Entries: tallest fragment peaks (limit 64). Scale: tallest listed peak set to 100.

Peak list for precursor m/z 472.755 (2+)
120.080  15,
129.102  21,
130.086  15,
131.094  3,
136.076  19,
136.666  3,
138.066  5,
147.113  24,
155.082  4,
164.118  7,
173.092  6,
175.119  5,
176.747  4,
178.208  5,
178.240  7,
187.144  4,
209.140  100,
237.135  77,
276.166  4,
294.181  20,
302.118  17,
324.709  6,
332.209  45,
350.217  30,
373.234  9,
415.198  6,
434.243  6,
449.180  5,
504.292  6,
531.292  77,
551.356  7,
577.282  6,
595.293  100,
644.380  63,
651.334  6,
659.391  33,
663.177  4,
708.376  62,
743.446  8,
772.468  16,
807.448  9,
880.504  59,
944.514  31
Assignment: HVIPGM(ox)FK
Match probability: 99%
Elemental formula: C44H69N11O10S
Monoisotopic mass: 943.4950 Da
Matched intensity: 74%
Bond coverage: 6 of 7
Measured neutral mass: 943.495 Da
Order taken from the database: P4-G5
Fragment matches:
  209.140 a2
  595.293 y5
  237.135 b2
  531.292 y5-CH4SO
  644.380 y6-CH4SO
  708.376 y6
  332.209 b3-H2O
  350.217 b3
  147.113 y1
  129.102 y1-H2O
  294.181 y2
  302.118 int. PGM(ox)
  120.080 immonium F
  130.086 y1-NH3
  807.448 y7
  743.446 y7-CH4SO
  415.198 int. IPGM(ox)
  651.334 b6
  504.292 b5
  434.243 y4-CH4SO
  155.082 int. PG

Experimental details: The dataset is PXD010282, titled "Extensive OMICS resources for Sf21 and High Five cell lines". Species listed for the study: Spodoptera frugiperda and Trichoplusia ni. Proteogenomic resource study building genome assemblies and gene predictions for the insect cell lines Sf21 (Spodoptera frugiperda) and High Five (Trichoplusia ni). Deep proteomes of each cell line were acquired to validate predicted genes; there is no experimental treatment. Sample conditions: strain: High Five; material: cells; extract: tryptic peptides, high pH reversed-phase prefractionated; method: MaxQuant Andromeda peak list, HCD FTMS. The sample was digested using trypsin. The peak lists were processed by MaxQuant, which moves fragments of known charge to their 1+ m/z.